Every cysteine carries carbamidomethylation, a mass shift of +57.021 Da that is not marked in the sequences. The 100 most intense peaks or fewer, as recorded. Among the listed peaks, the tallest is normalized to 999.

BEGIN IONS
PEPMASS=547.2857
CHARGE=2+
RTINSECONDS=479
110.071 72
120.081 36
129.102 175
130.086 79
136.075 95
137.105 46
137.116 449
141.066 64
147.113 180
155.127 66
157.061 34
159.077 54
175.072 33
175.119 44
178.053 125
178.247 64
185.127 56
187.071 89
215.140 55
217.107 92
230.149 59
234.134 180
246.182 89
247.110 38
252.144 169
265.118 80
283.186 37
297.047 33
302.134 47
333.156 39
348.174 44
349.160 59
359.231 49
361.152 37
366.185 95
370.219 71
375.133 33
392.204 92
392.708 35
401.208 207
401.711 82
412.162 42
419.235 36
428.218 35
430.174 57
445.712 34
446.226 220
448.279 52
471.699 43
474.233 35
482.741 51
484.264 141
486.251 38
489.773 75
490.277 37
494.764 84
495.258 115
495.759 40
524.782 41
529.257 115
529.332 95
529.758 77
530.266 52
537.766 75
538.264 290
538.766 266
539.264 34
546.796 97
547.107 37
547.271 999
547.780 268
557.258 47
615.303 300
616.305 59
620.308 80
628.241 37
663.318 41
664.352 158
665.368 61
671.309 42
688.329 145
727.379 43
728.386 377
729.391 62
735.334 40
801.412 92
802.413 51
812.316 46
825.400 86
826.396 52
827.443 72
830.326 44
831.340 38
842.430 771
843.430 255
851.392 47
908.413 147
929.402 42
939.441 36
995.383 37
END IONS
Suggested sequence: DK(+8.01)NLMNSGAK(+8.01)
Match probability: 0.99
Modifications: a heavy SILAC label on K2 and a heavy SILAC label on K10
Elemental formula: C31[13C]12H76N10[15N]4O16S
Calculated mass: 1092.5568 Da
Mass error: +0.0 ppm
Backbone bonds with an ion: 8 of 9
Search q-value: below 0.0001
Source protein: Unconventional myosin-Va (MYO5A, Q9Y4I1)
Position in protein: 1732-1741
Protein's organism: Homo sapiens
Annotated peaks: 137.12 y1-H2O, 155.13 y1, 234.13 b2-H2O, 252.14 b2, 283.19 y3, 348.17 b3-H2O, 349.16 b3-NH3, 366.19 b3, 370.22 y4, 484.26 y5, 489.77 y9++, 490.28 y9++ isotope, 615.30 y6, 616.31 y6 isotope, 728.39 y7, 729.39 y7 isotope, 825.40 y8-NH3, 826.40 y8-NH3 isotope, 842.43 y8, 843.43 y8 isotope, 851.39 b8-NH3, 939.44 b9

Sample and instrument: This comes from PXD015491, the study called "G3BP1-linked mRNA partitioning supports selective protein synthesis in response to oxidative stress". This sample is of Homo sapiens origin. Sample conditions: strain: PC-3; material: cells; extract: streptavidin pull-down of APEX-biotinylated proteins; silac mix: light empty-vector APEX control and heavy APEX-G3BP1. Digest: trypsin. Spectra were acquired by HCD fragmentation; the instrument was Orbitrap Fusion Lumos.